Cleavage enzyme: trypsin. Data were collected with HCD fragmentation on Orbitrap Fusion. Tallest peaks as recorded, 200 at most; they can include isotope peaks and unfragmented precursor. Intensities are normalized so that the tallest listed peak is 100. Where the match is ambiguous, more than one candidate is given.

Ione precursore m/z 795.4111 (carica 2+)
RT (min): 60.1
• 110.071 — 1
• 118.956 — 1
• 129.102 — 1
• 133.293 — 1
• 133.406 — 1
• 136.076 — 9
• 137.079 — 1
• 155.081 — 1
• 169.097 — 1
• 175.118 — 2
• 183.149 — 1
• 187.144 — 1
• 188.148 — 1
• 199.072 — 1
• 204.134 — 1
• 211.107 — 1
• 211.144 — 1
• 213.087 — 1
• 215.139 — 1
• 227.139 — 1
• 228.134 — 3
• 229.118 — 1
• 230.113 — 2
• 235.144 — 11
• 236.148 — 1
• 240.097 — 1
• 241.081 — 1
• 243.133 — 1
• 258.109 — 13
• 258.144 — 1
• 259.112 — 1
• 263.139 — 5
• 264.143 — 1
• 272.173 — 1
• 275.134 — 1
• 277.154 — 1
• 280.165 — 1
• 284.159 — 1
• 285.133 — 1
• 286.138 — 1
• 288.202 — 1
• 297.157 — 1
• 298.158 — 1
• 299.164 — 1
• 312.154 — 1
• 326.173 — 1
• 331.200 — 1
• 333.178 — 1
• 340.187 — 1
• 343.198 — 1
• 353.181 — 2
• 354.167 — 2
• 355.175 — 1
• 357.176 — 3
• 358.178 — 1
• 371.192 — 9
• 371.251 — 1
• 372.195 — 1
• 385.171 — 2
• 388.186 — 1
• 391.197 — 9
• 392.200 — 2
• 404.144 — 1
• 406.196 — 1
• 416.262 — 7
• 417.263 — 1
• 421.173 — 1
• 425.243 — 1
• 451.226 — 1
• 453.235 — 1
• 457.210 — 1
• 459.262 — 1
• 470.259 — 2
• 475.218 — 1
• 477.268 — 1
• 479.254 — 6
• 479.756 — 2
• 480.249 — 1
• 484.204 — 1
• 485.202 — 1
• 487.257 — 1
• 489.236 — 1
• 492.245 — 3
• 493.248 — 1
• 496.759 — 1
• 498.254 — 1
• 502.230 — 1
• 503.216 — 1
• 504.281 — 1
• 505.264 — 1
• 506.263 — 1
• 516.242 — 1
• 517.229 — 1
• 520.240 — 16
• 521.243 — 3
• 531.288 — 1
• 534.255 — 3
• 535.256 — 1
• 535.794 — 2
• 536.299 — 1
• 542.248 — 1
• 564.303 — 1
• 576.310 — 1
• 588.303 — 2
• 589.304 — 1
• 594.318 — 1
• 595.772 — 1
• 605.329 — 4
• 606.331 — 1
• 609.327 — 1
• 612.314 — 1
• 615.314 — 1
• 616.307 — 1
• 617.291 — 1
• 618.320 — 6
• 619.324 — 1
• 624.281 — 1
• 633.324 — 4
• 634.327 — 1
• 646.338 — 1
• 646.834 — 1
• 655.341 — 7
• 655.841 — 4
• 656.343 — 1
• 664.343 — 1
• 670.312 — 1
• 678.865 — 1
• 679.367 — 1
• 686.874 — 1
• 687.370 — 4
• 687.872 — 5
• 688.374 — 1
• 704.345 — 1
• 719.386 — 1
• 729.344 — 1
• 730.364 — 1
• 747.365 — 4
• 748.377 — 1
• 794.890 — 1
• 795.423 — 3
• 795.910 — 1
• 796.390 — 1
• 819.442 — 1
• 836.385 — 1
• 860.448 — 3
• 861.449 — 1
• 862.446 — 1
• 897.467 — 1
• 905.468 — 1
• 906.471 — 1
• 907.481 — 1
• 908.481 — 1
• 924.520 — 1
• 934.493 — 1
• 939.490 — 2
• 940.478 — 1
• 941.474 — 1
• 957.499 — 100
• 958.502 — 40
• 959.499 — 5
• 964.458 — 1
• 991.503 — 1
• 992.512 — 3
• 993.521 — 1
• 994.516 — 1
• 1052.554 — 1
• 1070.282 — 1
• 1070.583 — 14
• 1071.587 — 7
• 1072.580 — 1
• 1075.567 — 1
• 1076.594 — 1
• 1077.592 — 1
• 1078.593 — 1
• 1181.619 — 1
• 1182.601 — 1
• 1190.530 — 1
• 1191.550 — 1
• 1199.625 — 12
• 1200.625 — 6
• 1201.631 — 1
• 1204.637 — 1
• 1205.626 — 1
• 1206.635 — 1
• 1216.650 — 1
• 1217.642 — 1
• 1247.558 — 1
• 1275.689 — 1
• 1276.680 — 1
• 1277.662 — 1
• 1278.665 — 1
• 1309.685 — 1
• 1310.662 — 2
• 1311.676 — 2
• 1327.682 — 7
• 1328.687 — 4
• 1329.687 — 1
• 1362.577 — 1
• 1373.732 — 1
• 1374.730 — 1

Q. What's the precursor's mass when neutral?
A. Using (m/z − 1.00728) × 2, the mass is 1588.808 Da.

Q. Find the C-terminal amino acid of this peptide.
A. Arginine, i.e. R.

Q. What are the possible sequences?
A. YVQELPLESDGALR
Reliability: near certain
Competing matches: none in contention

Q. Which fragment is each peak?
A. immonium Y (136.076), immonium Y M+1 (137.079), y1 (175.118), internal LP-CO (183.149), internal LP (211.144), internal EL-CO (215.139), internal VQ (228.134), internal QE-CO (230.113), a2 (235.144), a2 M+1 (236.148), internal QE-H2O (240.097), internal EL (243.133), internal QE (258.109), internal QE M+1 (259.112), b2 (263.139), b2 M+1 (264.143), y2 (288.202), internal ELP (340.187), internal QEL-H2O (353.181), internal VQE (357.176), internal VQE M+1 (358.178), internal QEL (371.192), internal QEL M+1 (372.195), b3 (391.197), b3 M+1 (392.200), y4 (416.262), y4 M+1 (417.263), internal VQEL (470.259), y9++ (479.254), y9++ M+1 (479.756), a4 (492.245), a4 M+1 (493.248), b4-H2O (502.230), b4-NH3 (503.216), b4 (520.240), b4 M+1 (521.243), y5 (531.288), y10++ (535.794), y10++ M+1 (536.299), internal PLESD (542.248), a5 (605.329), a5 M+1 (606.331), b5-H2O (615.314), y6 (618.320), y6 M+1 (619.324), b5 (633.324), b5 M+1 (634.327), y12-H2O++ (655.341), y12-H2O++ M+1 (655.841), y12-H2O++ M+2 (656.343), y12++ (664.343), y7 (747.365), y8 (860.448), y8 M+1 (861.449), y8 M+2 (862.446), y9-H2O (939.490), y9-NH3 (940.478), y9-NH3 M+1 (941.474), y9 (957.499), y9 M+1 (958.502), y9 M+2 (959.499), y10 (1070.583), y10 M+1 (1071.587), y11-H2O (1181.619), y11-NH3 (1182.601), y11 (1199.625), y11 M+1 (1200.625), y11 M+2 (1201.631), y12-H2O (1309.685), y12-NH3 (1310.662), y12-NH3 M+1 (1311.676), y12 (1327.682), y12 M+1 (1328.687), y12 M+2 (1329.687)